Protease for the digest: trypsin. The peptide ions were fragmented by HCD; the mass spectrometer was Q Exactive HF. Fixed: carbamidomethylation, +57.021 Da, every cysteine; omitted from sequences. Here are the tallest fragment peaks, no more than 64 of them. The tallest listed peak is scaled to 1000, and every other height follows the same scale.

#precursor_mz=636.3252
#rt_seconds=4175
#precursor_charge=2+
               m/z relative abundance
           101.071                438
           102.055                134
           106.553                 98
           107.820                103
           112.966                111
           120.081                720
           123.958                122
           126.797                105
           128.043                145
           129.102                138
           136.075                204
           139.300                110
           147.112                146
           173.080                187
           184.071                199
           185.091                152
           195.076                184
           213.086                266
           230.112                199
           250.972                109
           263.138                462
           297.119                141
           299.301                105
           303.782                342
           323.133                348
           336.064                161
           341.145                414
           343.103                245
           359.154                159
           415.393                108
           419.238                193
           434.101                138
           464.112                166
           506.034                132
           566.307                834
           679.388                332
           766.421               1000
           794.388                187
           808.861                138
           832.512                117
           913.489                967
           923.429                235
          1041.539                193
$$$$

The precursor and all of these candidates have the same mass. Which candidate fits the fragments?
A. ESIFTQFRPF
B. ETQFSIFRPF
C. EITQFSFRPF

Answer: B
b and y ions matched: 3 for A, 8 for B and 3 for C.

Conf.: very strong, 99%
Peak labels:
766.421,y6
913.489,y7
566.307,y4
120.081,imm F
263.138,y2
101.071,imm Q
341.145,b3-18
679.388,y5
213.086,b2-18
230.112,int TQ
419.238,y3
1041.539,y8
359.154,b3
102.055,a1